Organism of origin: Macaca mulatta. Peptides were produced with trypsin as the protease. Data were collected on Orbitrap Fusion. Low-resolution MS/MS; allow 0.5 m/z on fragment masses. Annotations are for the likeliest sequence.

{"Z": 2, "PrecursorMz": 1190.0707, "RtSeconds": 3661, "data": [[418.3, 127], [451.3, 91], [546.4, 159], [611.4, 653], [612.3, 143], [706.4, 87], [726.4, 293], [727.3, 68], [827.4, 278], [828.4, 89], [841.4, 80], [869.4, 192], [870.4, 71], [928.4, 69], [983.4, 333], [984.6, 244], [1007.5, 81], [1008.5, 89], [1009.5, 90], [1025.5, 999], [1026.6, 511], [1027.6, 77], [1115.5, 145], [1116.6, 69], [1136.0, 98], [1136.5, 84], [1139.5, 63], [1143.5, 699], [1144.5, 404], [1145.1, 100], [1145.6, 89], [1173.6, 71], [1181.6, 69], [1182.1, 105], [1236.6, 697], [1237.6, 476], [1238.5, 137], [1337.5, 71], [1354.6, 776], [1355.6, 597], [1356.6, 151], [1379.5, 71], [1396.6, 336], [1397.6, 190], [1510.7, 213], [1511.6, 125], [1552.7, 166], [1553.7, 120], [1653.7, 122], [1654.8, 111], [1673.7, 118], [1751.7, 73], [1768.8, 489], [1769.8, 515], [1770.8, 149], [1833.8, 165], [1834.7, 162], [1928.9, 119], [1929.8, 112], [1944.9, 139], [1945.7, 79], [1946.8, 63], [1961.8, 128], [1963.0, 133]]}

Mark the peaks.
y1 +K(tmtpro) at 451.3, y2 +C(cam) at 611.4, y3 +D at 726.4, y4 +T at 827.4, y5 +T at 928.4, y6 +P at 1025.5, y7 +N at 1139.5, y8 +P at 1236.6, y9 +C(cam) at 1396.6, y10 +N at 1510.7, y11 +Y at 1673.7, y12 +C(cam) at 1833.8, y13 +Q at 1961.8, b1 +(tmtpro)-L at 418.3, b2 +Q at 546.4, b3 +C(cam) at 706.4, b4 +Y at 869.4, b5 +N at 983.4, b6 +C(cam) at 1143.5, b8 +PN at 1354.6, b10 +PT at 1552.7, b11 +T at 1653.7, b12 +D at 1768.8, b13 +C(cam) at 1928.9, y6-H2O at 1007.5, y6-NH3 at 1008.5, y9-NH3 at 1379.5, y13-NH3 at 1944.9, b8-NH3 at 1337.5, b12-NH3 at 1751.7, a4 at 841.4, a6 at 1115.5, y2 M+1 at 612.3, y3 M+1 at 727.3, y4 M+1 at 828.4, b4 M+1 at 870.4, b5 M+1 at 984.6, y6 M+1 at 1026.6, b6 M+1 at 1144.5, y8 M+1 at 1237.6, b8 M+1 at 1355.6, y9 M+1 at 1397.6, y10 M+1 at 1511.6, b10 M+1 at 1553.7, b11 M+1 at 1654.8, b12 M+1 at 1769.8, y12 M+1 at 1834.7, b13 M+1 at 1929.8, y13-NH3 M+1 at 1945.7, y13 M+1 at 1963.0

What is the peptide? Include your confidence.
(tmtpro)-LQC(cam)YNC(cam)PNPTTDC(cam)K(tmtpro)
Conf.: 99%